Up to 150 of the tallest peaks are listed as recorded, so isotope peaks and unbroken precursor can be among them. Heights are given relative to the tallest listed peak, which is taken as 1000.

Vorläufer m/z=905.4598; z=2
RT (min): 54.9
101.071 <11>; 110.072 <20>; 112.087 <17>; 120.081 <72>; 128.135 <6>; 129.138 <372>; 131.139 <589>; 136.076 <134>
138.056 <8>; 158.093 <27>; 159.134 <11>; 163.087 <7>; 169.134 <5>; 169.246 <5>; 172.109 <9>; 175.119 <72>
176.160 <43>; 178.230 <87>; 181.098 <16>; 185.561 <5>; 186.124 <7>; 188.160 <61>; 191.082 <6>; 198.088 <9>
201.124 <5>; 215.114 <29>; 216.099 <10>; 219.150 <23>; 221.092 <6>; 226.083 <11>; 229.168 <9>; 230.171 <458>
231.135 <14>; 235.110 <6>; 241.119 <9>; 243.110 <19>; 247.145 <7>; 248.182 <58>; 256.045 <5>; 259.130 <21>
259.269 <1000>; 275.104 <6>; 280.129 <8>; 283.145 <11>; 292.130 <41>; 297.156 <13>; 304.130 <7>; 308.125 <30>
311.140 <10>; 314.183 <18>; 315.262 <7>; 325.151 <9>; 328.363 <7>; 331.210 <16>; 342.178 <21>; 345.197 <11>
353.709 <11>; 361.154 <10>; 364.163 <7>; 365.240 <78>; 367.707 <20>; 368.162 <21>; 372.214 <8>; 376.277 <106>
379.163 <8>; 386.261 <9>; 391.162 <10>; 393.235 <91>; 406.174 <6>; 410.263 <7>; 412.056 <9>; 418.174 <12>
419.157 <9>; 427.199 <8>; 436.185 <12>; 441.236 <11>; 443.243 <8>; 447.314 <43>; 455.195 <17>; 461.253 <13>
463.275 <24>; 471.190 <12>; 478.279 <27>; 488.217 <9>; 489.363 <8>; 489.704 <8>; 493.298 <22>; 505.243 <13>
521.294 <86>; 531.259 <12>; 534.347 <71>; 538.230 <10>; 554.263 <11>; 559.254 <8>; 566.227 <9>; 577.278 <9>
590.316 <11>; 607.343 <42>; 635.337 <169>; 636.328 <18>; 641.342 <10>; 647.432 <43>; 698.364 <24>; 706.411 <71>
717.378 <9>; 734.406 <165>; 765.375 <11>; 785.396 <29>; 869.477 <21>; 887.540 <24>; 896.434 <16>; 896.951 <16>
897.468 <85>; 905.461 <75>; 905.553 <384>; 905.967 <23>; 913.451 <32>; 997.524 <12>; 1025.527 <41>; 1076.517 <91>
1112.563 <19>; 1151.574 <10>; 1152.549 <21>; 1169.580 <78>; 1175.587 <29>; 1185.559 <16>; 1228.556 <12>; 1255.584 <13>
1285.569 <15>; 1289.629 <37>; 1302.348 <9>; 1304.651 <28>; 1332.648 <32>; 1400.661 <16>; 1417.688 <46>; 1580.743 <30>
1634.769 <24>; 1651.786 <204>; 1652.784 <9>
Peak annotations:
| m/z | ion |
|---|---|
| 101.071 | imm. Q |
| 112.087 | imm. R-NH3 |
| 120.081 | imm. F |
| 128.135 | reporter ion |
| 129.138 | reporter ion |
| 131.139 | reporter ion |
| 136.076 | imm. Y |
| 158.093 | y1-NH3 |
| 175.119 | y1 |
| 215.114 | y2-NH3 |
| 230.171 | intact tag |
| 308.125 | int. SGY |
| 314.183 | y3-NH3 |
| 331.210 | y3 |
| 342.178 | int. QNV |
| 361.154 | int. YQS-H2O |
| 365.240 | a1 |
| 368.162 | int. GYF |
| 379.163 | int. YQS |
| 393.235 | b1 |
| 436.185 | int. YQSG |
| 455.195 | int. SGYF |
| 461.253 | y4-NH3 |
| 478.279 | y4 |
| 493.298 | a2 |
| 505.243 | int. QNVY |
| 521.294 | b2 |
| 607.343 | a3 |
| 635.337 | b3 |
| 641.342 | y5 |
| 698.364 | y6 |
| 706.411 | a4 |
| 717.378 | b4-NH3 |
| 734.406 | b4 |
| 785.396 | y7 |
| 869.477 | a5 |
| 896.434 | y8-NH3 |
| 896.951 | prec-NH3++ |
| 897.468 | b5 |
| 905.461 | prec++ |
| 905.967 | prec++ 13C |
| 913.451 | y8 |
| 1025.527 | b6 |
| 1076.517 | y9 |
| 1112.563 | b7 |
| 1151.574 | b8-H2O |
| 1152.549 | b8-NH3 |
| 1169.580 | b8 |
| 1175.587 | y10 |
| 1289.629 | y11 |
| 1304.651 | a9 |
| 1332.648 | b9 |
| 1400.661 | y12-NH3 |
| 1417.688 | y12 |
Top hit: (tmt)-YQNVYQSGYFVGR
Certainty: 0.99
PTMs: a TMT 6/10/11-plex tag on the N-terminus; Bond coverage: 11 of 12; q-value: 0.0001; Source protein: Sucrose-6-phosphate hydrolase (sacA, P07819); Protein positions: 247-259; Taxon: Bacillus subtilis; Observed mass: 1808.905 Da; Residues the ladder does not order: V11-G12

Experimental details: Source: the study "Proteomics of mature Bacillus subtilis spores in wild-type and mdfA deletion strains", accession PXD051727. In terms of species, the sample is from Bacillus subtilis PY79. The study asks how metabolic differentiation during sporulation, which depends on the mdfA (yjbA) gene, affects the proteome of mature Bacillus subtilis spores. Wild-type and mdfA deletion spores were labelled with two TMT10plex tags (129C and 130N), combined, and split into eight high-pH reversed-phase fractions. Protease for the digest: trypsin. Spectrometer: Orbitrap Fusion.